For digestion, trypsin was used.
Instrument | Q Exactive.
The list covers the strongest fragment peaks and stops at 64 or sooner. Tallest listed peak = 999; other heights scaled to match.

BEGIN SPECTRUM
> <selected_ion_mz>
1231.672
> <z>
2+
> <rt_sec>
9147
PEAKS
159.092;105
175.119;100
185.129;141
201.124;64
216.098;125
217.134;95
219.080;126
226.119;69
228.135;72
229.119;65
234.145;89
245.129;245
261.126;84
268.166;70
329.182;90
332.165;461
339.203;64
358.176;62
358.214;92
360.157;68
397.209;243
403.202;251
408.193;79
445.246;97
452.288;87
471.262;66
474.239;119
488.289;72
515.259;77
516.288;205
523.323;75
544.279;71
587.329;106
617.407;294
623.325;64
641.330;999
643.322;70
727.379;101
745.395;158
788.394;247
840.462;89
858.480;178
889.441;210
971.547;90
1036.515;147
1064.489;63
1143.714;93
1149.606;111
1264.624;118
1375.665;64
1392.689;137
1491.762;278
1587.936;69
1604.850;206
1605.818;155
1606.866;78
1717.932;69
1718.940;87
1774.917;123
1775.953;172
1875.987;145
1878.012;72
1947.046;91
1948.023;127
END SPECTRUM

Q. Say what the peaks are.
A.
  234.145 y2 +SK
  397.209 y3 +Y
  544.279 y4 +F
  641.330 y5 +P
  788.394 y6 +F
  889.441 y7 +T
  1036.515 y8 +F
  1149.606 y9 +L
  1264.624 y10 +D
  1392.689 y11 +Q
  1491.762 y12 +V
  1604.850 y13 +I
  1717.932 y14 +L
  1774.917 y15 +G
  1875.987 y16 +T
  1947.046 y17 +A
  185.129 b2 +IA
  332.165 b3 +M(+15.99)
  445.246 b4 +L
  516.288 b5 +A
  587.329 b6 +A
  745.395 b8 +TG
  858.480 b9 +L
  971.547 b10 +I
  623.325 y5-18
  1375.665 y11-17
  268.166 b3-64
  452.288 b5-64
  523.323 b6-64
  727.379 b8-18
  840.462 b9-18
  488.289 a5
  201.124 int. DL-28
  217.134 int. FP-28
  219.080 int. AM(+15.99)
  228.135 int. VQ
  229.119 int. DL
  245.129 int. FP
  261.126 int. M(+15.99)L
  403.202 int. AM(+15.99)LA
  408.193 int. PFY
  1718.940 y14 M+1

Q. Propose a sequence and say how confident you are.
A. IAM(+15.99)LAATGLIVQDLFTFPFYSK (secure, 99%)

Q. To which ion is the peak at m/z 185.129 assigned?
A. Peak m/z 185.129 -> b2: the first 2 residues (IA), charge 1+.

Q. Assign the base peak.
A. It is y5 at m/z 641.330: the last 5 residues (PFYSK), charge 1+.

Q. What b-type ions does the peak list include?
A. b2, b3, b4, b5, b6, b8, b9 and b10.